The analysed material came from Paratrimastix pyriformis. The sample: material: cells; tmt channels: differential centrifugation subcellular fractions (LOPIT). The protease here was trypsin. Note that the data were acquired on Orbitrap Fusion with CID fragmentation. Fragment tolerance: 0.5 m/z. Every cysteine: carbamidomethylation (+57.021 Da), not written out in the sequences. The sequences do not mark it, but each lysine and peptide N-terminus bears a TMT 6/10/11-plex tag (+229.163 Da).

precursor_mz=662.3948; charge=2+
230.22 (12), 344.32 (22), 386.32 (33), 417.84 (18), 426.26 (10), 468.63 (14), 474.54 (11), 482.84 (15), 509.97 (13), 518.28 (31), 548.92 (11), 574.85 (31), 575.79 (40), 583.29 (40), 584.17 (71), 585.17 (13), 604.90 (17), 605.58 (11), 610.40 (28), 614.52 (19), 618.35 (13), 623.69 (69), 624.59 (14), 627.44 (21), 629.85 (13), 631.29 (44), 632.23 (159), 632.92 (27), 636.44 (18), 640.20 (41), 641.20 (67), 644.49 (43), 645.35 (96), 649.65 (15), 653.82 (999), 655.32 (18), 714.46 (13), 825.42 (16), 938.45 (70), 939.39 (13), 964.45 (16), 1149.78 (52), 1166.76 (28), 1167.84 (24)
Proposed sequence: RLTNHIANR
Confidence: confident
Precursor mass error: +1.2 ppm
Matched intensity: 53%
Cleavages seen: 3 of 8
Taxon: Paratrimastix pyriformis
Neutral mass: 1322.775 Da
Order not fixed by the main ion series: L2-N4, H5-N8
Labelled peaks: 386.32 = b1+; 583.29 = b3-NH3+; 610.40 = y5+; 653.82 = prec-H2O++; 938.45 = y8+; 939.39 = y8+ isotope; 1149.78 = b8+